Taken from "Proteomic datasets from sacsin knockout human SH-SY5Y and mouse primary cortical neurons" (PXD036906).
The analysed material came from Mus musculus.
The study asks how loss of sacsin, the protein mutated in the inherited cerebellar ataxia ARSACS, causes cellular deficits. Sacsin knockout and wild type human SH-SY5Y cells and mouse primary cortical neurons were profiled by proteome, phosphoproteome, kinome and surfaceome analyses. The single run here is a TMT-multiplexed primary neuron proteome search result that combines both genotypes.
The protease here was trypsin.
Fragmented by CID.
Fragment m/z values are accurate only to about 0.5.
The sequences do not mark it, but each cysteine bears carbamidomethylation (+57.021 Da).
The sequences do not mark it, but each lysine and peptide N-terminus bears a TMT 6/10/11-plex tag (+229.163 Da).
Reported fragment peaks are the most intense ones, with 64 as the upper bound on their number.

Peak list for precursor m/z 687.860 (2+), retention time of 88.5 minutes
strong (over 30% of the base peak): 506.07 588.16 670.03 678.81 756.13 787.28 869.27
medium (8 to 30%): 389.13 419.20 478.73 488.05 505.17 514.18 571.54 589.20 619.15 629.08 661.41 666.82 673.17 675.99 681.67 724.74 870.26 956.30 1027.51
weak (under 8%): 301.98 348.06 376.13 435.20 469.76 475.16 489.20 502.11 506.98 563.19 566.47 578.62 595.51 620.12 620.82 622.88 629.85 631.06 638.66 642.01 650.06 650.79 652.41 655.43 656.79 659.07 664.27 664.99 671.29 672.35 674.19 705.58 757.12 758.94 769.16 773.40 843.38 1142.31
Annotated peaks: 348.06: y3+ | 419.20: y4+ | 506.07: y5+ | 619.15: y6+ | 787.28: y8+ | 475.16: b2+ | 588.16: b3+ | 756.13: b5+ | 869.27: b6+ | 956.30: b7+ | 1027.51: b8+ | 488.05: y5-H2O+ | 769.16: y8-H2O+ | 678.81: precursor-H2O++ | 489.20: y5-H2O+ isotope | 506.98: y5+ isotope | 589.20: b3+ isotope | 620.12: y6+ isotope | 757.12: b5+ isotope | 870.26: b6+ isotope
Call: MNIPALSADDV, near certain
Modifications: only the fixed ones
Formula: C56[13C]4H100N13[15N]O20S
Theoretical neutral mass: 1373.7064 Da
Protein match: Protein KIBRA (Wwc1, Q5SXA9)
Species: Mus musculus